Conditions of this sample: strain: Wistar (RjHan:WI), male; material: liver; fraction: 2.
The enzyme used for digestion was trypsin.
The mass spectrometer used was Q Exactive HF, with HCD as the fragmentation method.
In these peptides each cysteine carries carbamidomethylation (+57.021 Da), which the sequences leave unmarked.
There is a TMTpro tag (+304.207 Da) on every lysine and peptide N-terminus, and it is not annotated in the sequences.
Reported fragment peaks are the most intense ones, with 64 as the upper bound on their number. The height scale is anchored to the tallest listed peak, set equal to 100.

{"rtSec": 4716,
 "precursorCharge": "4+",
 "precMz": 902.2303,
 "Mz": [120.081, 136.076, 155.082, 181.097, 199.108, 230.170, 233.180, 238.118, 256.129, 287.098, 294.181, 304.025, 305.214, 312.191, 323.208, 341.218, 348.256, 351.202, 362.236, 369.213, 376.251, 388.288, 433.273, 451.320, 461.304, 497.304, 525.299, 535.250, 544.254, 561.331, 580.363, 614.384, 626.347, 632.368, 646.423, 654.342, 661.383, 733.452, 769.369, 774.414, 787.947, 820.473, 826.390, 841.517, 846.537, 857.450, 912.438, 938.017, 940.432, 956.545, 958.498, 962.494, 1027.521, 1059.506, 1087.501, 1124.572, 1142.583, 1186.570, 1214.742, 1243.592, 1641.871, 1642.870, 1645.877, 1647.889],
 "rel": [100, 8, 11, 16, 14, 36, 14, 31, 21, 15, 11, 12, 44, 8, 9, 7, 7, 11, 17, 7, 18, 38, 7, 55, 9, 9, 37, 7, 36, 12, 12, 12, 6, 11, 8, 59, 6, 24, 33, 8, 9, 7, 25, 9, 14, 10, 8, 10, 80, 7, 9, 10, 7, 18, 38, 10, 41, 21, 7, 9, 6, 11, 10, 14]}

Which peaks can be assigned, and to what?
| m/z | ion |
|---|---|
| 451.32 | y1 |
| 614.38 | y2 |
| 774.41 | y3 |
| 362.24 | b1 |
| 525.30 | b2 |
| 654.34 | b3 |
| 769.37 | b4 |
| 826.39 | b5 |
| 940.43 | b6 |
| 1087.50 | b7 |
| 1186.57 | b8 |
| 1243.59 | b9 |
| 857.45 | y4-H2O |
| 958.50 | y5-CH4SO |
| 1142.58 | y7-CH4SO |
| 497.30 | a2 |
| 626.35 | a3 |
| 912.44 | a6 |
| 1059.51 | a7 |
| 155.08 | internal GP |
| 181.10 | internal PT-H2O |
| 199.11 | internal PT |
| 238.12 | internal GPT-H2O |
| 256.13 | internal GPT |
| 287.10 | internal N(deam)GN |
| 294.18 | internal PTI-H2O |
| 312.19 | internal PTI |
| 369.21 | internal GPTI |
| 646.42 | internal NVK |
| 733.45 | internal SNVK |
| 120.08 | Imm-F |
| 136.08 | Imm-Y |
| 305.21 | intact tag |

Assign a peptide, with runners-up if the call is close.
GYEN(deam)GNFVGPTIISNVKPSM(ox)TCYK
Confidence: very likely, 90%

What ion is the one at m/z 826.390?
m/z 826.390 is due to b5, that is, the first 5 residues (GYENG), charge 1+.